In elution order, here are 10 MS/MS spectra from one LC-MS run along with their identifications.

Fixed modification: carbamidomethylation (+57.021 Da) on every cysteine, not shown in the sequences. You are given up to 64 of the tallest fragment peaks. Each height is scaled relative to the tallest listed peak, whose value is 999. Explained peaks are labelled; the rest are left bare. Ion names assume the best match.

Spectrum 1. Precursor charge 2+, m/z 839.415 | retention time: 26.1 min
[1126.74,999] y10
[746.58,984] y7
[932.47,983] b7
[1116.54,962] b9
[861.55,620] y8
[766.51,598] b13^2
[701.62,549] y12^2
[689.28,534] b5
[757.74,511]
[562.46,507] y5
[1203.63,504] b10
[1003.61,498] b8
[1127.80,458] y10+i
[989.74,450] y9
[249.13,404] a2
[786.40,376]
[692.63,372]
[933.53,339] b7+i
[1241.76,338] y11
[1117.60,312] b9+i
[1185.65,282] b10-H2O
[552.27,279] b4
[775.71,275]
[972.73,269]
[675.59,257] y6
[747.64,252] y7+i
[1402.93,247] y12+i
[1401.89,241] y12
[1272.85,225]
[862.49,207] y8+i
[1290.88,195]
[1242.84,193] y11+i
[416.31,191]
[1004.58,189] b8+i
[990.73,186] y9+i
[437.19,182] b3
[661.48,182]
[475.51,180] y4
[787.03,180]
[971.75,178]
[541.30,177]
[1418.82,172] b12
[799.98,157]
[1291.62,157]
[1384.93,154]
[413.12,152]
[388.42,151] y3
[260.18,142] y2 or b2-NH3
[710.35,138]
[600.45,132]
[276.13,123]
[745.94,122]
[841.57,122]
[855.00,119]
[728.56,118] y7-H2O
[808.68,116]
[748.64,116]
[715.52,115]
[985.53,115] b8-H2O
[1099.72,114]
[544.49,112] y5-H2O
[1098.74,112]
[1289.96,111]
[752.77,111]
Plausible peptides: {"YICDHQDALSSKLK": "very strong, 99%"}
Order not shown by the fragments: Y1-I2

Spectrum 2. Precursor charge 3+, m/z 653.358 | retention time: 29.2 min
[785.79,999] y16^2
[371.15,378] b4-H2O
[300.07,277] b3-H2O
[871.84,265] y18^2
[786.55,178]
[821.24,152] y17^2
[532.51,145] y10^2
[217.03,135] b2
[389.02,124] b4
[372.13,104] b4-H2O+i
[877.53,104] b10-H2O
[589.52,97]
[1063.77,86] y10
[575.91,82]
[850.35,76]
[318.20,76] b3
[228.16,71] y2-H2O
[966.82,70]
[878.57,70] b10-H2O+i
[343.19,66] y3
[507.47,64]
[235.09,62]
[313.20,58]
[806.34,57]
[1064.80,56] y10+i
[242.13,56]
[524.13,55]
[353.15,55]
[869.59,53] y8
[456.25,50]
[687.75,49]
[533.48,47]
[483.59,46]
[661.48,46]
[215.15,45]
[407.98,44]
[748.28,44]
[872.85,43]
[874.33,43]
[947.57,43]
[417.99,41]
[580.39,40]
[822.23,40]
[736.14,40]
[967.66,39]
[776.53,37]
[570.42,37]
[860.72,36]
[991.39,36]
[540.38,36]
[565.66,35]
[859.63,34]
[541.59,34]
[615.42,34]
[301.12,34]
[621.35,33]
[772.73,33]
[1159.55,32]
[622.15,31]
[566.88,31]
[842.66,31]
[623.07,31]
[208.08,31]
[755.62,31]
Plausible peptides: {"SETAPVAPAAPPPAEKTPVK": "strong, 90%"}
Order not shown by the fragments: S1-E2, P5-A10, P13-T17, P18-K20

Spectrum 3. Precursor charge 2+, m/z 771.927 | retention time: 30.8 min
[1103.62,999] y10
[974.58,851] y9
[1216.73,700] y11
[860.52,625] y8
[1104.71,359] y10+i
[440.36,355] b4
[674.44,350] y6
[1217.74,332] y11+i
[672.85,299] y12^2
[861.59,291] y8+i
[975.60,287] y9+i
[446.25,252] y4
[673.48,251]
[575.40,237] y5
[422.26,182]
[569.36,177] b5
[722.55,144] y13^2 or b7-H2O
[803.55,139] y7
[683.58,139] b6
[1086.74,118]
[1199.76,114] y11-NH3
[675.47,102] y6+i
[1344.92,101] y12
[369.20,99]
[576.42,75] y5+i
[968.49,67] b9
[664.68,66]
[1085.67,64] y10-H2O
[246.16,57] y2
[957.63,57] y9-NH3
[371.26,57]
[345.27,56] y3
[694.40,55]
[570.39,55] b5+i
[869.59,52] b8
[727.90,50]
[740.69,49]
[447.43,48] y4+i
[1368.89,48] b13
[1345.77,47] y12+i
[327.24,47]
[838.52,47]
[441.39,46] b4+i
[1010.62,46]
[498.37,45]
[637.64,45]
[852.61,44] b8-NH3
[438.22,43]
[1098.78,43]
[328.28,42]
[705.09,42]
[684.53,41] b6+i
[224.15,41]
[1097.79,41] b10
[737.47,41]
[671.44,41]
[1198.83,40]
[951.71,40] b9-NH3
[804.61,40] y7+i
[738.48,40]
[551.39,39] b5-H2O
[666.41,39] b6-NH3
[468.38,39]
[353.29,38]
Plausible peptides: {"VVKLENGEVETVAR": "very strong, 99%"}
Order not shown by the fragments: none

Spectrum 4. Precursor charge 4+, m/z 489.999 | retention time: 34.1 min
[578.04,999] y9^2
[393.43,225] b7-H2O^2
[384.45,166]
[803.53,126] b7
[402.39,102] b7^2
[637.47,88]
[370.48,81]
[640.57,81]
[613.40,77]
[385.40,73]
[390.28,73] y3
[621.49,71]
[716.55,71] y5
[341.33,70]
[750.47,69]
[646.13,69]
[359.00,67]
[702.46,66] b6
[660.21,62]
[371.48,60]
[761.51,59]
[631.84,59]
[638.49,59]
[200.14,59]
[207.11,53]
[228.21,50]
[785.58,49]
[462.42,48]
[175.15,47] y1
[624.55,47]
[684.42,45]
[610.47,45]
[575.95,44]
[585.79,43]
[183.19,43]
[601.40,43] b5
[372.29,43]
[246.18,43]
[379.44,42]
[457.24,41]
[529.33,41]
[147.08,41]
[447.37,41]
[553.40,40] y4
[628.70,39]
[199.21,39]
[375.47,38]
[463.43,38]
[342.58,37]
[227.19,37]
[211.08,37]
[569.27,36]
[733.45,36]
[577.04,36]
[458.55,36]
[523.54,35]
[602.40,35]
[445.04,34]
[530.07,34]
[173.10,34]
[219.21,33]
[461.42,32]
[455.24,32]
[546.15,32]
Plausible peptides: {"AYHTQTTPLVEYYSKR": "very strong, 99%"}
Order not shown by the fragments: A1-Q5, P8-E11, S14-K15

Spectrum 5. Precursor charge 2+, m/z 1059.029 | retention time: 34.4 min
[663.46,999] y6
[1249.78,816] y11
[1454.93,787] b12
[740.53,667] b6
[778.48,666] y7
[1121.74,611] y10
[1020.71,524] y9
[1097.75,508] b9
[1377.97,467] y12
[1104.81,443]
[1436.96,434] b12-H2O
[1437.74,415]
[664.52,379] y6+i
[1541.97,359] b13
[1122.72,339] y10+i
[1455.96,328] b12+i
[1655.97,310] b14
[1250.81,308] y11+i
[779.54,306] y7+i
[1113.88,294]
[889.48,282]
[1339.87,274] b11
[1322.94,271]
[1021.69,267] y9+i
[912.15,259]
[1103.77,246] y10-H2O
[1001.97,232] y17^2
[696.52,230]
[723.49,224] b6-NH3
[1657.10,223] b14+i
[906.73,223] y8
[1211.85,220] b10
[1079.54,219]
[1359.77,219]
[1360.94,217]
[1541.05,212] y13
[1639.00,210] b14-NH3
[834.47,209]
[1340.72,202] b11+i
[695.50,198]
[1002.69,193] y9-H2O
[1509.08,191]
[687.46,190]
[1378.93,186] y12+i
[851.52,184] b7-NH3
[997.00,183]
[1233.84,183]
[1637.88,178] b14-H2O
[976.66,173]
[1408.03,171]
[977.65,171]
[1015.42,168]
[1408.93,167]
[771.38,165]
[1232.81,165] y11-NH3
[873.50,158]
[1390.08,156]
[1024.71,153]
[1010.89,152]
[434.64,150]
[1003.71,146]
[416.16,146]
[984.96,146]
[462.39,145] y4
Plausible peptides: {"DSLFNYQKTNKDSNTLTK": "very strong, 99%"}
Order not shown by the fragments: S2-N5, T15-K18

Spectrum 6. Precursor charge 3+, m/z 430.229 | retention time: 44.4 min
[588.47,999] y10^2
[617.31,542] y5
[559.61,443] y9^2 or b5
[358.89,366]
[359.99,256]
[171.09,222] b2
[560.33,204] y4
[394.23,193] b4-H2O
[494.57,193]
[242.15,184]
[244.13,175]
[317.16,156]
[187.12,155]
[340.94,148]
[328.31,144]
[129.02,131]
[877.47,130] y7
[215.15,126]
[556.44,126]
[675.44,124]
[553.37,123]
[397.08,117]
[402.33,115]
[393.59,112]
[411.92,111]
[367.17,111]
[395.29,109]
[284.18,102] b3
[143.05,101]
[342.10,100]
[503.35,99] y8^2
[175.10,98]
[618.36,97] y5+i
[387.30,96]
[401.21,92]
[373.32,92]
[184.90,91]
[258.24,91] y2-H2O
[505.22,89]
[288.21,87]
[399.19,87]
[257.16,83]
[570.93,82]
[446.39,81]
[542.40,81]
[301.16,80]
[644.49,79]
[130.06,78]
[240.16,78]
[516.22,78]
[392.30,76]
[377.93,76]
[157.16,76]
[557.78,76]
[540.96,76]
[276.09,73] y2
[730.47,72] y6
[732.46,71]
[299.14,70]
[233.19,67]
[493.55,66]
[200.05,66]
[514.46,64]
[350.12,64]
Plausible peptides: {"LGLQFIGM(ox)HEK": "strong, 95%"}
Order not shown by the fragments: M8-H9, E10-K11

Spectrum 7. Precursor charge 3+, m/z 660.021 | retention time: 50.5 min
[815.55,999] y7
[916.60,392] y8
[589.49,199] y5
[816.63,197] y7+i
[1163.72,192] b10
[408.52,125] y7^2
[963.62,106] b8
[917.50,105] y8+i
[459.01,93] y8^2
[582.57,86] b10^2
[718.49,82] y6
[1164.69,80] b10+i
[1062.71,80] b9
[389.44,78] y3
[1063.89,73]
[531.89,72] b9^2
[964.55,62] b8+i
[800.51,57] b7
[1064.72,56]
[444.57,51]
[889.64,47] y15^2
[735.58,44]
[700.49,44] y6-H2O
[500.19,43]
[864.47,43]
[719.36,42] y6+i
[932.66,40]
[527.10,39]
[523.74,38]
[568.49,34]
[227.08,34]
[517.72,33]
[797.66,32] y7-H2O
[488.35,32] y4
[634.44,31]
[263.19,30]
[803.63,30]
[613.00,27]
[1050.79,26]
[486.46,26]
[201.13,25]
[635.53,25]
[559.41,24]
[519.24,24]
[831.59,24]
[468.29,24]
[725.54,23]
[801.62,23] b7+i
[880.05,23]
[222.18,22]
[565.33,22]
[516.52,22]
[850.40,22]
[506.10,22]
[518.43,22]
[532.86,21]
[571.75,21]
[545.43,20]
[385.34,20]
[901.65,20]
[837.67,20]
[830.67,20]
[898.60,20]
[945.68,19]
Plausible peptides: {"LSVEKDQYVTPETVTIR": "very strong, 99%"}
Order not shown by the fragments: L1-S2, V3-Q7, T15-R17

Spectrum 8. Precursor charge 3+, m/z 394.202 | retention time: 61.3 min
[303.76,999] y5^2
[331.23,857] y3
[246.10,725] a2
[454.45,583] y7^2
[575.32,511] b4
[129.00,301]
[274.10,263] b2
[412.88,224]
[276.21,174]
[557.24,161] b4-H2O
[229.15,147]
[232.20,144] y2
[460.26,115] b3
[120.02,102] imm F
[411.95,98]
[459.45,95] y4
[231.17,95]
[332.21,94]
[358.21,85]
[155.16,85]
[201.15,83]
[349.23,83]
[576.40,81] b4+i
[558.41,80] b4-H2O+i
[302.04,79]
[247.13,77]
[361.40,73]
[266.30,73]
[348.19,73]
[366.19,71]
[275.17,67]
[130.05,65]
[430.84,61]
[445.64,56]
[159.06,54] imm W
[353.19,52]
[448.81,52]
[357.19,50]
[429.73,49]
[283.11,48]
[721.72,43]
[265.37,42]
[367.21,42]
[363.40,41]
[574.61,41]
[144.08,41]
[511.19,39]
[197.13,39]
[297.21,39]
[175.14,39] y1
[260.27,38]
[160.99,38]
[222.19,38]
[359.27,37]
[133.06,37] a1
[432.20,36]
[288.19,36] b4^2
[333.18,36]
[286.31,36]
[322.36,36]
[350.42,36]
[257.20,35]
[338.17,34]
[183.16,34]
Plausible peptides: {"CLWDFKVGR": "very strong, 99%"}
Order not shown by the fragments: C1-L2

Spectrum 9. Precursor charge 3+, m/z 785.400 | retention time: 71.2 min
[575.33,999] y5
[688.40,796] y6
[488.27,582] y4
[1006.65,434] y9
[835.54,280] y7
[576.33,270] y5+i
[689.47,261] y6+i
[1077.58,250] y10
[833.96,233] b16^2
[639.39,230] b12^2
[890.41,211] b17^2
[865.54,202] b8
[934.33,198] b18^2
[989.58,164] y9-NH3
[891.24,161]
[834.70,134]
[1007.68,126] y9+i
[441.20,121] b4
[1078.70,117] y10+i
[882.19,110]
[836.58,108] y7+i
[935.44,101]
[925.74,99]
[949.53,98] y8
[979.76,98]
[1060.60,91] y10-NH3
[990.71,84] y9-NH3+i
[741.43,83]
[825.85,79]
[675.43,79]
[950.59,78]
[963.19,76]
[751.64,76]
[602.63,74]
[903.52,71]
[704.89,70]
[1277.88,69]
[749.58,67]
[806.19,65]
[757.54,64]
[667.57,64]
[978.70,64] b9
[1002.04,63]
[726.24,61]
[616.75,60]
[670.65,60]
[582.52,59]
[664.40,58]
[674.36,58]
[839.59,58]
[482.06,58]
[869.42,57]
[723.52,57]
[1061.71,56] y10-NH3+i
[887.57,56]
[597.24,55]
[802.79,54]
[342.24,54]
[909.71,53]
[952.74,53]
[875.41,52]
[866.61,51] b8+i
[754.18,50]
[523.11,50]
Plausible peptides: {"VFGHPDIVINNAAGNFISPSER": "strong, 90%"}
Order not shown by the fragments: V1-H4, P5-V8, N10-A12, P19-R22

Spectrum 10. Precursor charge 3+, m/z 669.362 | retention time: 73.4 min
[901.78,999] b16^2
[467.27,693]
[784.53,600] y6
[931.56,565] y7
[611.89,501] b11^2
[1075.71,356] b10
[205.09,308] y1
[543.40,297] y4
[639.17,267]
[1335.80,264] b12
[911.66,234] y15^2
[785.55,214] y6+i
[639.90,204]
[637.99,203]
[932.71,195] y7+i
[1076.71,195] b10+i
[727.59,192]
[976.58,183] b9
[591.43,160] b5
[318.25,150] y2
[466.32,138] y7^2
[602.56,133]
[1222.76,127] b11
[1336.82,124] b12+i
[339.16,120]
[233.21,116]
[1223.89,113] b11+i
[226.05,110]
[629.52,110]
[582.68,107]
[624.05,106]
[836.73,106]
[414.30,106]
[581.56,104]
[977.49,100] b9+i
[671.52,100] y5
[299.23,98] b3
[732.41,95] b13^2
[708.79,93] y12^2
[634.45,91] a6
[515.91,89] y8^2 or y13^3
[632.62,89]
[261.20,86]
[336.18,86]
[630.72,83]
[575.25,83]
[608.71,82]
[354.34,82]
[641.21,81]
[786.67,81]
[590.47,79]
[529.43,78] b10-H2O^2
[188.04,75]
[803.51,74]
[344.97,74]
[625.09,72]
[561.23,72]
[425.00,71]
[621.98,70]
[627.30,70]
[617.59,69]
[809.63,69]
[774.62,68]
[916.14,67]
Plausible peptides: {"ALNYEAKGEVFIKPQLW": "very strong, 99%"}
Order not shown by the fragments: A1-L2, Y4-E5, A6-E9, P14-Q15

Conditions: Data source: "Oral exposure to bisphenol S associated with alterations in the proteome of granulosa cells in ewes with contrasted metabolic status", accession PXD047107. The sample material stems from Ovis aries. The sample: strain: Ile-de-France; material: granulosa cells from preovulatory follicles; fraction: gel band 3. Enzyme used for proteolysis: trypsin. Data acquired on LTQ Orbitrap Velos. The fragment scans are low resolution (about ±0.5 m/z).